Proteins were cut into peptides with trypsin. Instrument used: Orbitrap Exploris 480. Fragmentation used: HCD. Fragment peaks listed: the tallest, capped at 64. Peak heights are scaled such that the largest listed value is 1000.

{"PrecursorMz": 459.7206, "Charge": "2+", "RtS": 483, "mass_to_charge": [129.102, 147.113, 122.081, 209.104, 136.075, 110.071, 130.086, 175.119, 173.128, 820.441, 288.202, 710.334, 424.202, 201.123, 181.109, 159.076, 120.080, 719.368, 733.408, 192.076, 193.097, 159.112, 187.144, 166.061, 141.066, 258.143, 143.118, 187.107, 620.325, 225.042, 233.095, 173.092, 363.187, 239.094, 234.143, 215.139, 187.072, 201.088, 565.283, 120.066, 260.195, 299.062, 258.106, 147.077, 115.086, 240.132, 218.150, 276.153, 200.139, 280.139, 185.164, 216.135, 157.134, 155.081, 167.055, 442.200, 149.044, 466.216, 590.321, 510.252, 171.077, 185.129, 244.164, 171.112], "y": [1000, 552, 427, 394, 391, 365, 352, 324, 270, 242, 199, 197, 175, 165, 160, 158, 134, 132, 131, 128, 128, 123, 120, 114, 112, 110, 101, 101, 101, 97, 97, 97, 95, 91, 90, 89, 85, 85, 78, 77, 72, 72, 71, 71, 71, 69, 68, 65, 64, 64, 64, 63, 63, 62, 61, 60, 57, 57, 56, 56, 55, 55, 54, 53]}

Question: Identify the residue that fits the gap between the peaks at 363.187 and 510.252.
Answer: The two peaks differ by 147.065; this matches phenylalanine (F), residue mass 147.068.

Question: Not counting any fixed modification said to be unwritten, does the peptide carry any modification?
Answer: Nope.

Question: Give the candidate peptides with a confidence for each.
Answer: AHAEFSEK (99%)

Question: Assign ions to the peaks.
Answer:
110.07: Imm-H
120.08: Imm-F
129.10: y1-H2O
130.09: y1-NH3
147.11: y1
181.11: a2
209.10: b2
258.14: y2-H2O
276.15: y2
280.14: b3
363.19: y3
424.20: y7²⁺
510.25: y4
710.33: y6

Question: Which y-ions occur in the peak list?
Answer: y1, y2, y3, y4, y6 and y7.